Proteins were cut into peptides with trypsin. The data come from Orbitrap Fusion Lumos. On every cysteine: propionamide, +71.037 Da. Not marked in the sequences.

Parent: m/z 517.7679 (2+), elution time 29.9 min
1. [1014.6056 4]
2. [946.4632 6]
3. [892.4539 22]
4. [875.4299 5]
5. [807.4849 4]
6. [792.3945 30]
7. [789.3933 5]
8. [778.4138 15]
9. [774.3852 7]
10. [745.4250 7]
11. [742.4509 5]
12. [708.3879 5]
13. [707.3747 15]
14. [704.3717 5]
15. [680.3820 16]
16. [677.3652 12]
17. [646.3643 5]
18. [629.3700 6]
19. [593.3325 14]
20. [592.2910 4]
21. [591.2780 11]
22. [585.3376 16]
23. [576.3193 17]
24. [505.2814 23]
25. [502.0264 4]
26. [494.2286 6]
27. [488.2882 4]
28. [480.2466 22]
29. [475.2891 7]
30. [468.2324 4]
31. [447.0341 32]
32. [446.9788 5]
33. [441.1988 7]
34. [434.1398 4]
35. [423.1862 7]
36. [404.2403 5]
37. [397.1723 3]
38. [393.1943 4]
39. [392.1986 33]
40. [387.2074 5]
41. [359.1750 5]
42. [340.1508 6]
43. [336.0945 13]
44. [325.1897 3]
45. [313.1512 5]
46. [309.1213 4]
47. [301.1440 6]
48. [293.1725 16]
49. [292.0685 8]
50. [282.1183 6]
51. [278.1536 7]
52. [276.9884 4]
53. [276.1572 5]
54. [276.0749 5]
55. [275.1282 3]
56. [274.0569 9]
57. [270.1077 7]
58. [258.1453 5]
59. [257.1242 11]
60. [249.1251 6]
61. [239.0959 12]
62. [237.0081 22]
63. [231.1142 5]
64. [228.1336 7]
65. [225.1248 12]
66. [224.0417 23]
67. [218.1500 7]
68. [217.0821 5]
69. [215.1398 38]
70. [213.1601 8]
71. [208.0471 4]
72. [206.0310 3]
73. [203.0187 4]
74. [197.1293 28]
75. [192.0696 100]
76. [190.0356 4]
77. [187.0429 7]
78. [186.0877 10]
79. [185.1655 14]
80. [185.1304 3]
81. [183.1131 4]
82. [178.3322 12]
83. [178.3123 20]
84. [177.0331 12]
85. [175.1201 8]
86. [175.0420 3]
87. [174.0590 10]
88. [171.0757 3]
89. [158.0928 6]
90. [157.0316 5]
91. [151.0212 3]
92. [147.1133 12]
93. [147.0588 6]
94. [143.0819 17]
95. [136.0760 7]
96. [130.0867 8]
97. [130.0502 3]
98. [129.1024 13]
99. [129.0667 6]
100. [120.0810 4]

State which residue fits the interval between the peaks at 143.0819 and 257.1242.
The peaks are 114.0423 apart, matching asparagine (N) with residue mass 114.0429.

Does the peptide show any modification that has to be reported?
Nope.

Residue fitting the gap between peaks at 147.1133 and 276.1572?
A residue mass of 129.0426, that of glutamate (E), matches the observed gap of 129.0439.

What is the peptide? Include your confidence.
AANANLGFEK (very likely)

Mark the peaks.
147.1133 y1, 276.1572 y2, 480.2466 y4, 593.3325 y5, 707.3747 y6, 778.4138 y7, 892.4539 y8, 143.0819 b2, 257.1242 b3, 129.1024 y1-H2O, 130.0867 y1-NH3, 258.1453 y2-H2O, 875.4299 y8-NH3, 946.4632 y9-NH3, 120.0810 immonium F